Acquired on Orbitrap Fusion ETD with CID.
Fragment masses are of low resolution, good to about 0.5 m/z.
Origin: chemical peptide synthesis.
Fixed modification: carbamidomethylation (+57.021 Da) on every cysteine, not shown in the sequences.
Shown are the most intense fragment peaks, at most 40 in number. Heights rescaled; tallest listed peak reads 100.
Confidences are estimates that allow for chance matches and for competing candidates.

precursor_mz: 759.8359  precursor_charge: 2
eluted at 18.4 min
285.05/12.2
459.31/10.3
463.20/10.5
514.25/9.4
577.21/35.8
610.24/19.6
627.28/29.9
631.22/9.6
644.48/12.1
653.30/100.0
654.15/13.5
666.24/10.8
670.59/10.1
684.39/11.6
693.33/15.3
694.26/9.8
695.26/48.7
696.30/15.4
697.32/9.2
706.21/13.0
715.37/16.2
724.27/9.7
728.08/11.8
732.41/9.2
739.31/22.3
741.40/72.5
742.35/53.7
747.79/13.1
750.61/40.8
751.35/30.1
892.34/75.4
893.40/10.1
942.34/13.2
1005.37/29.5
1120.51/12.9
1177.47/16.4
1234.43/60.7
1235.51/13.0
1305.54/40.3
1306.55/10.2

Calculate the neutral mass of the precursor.
1517.657 Da, from (m/z − 1.00728) × 2.

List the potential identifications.
NVAGGDIEGENCGAR (confident)

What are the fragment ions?
y13^2 = 653.30, y8 = 892.34, y12 = 1234.43, precursor-H2O^2 = 750.61, y13 = 1305.54, y5 = 577.21, b7 = 627.28, y9 = 1005.37, b8-NH3 = 739.31, b7-NH3 = 610.24, y11 = 1177.47, b10 = 942.34, y12 isotope = 1235.51, y6 = 706.21, y10 = 1120.51, b3 = 285.05, y4 = 463.20, y13 isotope = 1306.55, y8 isotope = 893.40, b6 = 514.25

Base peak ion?
The ion y13^2 accounts for m/z 653.30: the last 13 residues (AGGDIEGENCGAR), charge 2+.